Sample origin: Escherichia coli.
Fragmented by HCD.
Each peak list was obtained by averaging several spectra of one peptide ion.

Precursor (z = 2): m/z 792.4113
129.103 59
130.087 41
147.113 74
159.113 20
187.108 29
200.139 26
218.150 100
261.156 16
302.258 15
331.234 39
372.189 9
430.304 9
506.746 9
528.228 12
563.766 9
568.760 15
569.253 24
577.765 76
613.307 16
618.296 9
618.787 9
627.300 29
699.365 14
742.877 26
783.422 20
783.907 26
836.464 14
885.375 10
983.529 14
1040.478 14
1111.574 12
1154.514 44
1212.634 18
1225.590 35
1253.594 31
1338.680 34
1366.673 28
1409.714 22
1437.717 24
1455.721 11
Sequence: VSGQTQFNGVNVLAK plus a sodium ion in place of a proton (+21.982 Da), site not determined
Conf.: strong
Species: Escherichia coli
Peak labels:
129.103 59 n/a
130.087 41 n/a
147.113 74 n/a
159.113 20 a2
187.108 29 b2
200.139 26 n/a
218.150 100 n/a
261.156 16 n/a
302.258 15 n/a
331.234 39 n/a
372.189 9 b4
430.304 9 n/a
506.746 9 n/a
528.228 12 n/a
563.766 9 n/a
568.760 15 n/a
569.253 24 n/a
577.765 76 n/a
613.307 16 n/a
618.296 9 n/a
618.787 9 n/a
627.300 29 n/a
699.365 14 y13²⁺
742.877 26 y14²⁺
783.422 20 n/a
783.907 26 precursor-NH3²⁺
836.464 14 y8
885.375 10 n/a
983.529 14 y9
1040.478 14 n/a
1111.574 12 y10
1154.514 44 n/a
1212.634 18 y11
1225.590 35 n/a
1253.594 31 n/a
1338.680 34 n/a
1366.673 28 n/a
1409.714 22 n/a
1437.717 24 n/a
1455.721 11 n/a